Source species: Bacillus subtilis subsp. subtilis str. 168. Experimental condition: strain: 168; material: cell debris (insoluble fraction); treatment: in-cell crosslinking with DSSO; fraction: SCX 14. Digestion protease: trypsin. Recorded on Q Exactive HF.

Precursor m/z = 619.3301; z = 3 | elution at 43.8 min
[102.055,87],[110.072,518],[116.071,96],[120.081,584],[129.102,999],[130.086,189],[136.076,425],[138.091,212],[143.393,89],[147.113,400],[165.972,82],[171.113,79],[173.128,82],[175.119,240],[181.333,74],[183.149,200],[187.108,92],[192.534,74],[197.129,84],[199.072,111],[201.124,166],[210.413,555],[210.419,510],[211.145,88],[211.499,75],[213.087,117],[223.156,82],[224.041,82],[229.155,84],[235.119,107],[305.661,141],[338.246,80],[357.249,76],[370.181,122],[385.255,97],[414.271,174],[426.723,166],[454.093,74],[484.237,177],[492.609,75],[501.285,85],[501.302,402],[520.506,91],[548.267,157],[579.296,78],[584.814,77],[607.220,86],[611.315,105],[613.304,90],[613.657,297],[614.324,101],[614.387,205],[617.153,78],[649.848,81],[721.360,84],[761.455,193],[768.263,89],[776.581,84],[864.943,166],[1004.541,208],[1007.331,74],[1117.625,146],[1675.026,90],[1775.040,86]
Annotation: 129.102 y1-H2O, 120.081 immonium F, 110.072 immonium H, 501.302 y5, 147.113 y1, 613.657 precursor-NH3(3+), 1004.541 y10, 614.387 y6, 761.455 y7, 130.086 y1-NH3, 484.237 b8(2+), 414.271 y4, 426.723 b7(2+), 548.267 b10(2+), 1117.625 y11, 305.661 b5(2+), 370.181 b6(2+), 211.145 b2-NH3, 102.055 immonium E, 357.249 y3
Matches:
  KVMNHELDGAFISGPLK (99%)
PTMs: none
Monoisotopic mass: 1854.9662 Da
Intensity explained: 49%
Backbone bonds with an ion: 10 of 16
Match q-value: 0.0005
Neutral mass: 1854.968 Da